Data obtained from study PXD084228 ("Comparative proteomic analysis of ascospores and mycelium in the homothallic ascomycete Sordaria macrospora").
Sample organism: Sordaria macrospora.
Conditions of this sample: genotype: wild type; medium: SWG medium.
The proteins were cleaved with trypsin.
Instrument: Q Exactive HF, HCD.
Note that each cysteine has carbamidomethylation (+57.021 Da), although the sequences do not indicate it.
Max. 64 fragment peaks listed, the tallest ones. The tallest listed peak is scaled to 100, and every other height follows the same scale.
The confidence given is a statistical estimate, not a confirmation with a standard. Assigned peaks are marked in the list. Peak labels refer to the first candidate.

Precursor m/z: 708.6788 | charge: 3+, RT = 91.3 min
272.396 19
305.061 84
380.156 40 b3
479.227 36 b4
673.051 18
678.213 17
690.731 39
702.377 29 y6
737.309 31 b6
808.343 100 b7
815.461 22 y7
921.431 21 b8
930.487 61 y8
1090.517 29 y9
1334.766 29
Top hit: (fo)-HDVVEEAILCDIDEAVIR
Reliability: good
Modified residues: formylation on the N-terminus
Molecular formula: C90H146N24O33S
Mass error: -2.8 ppm
Cleavages seen: 9 of 17
From protein: PABS domain-containing protein (SMACR_06606, A0A8S8ZQ55)
Residues: 107-124
Organism: Sordaria macrospora
Measured neutral mass: 2123.015 Da
Residues the ladder does not order: H1-V3, D13-R18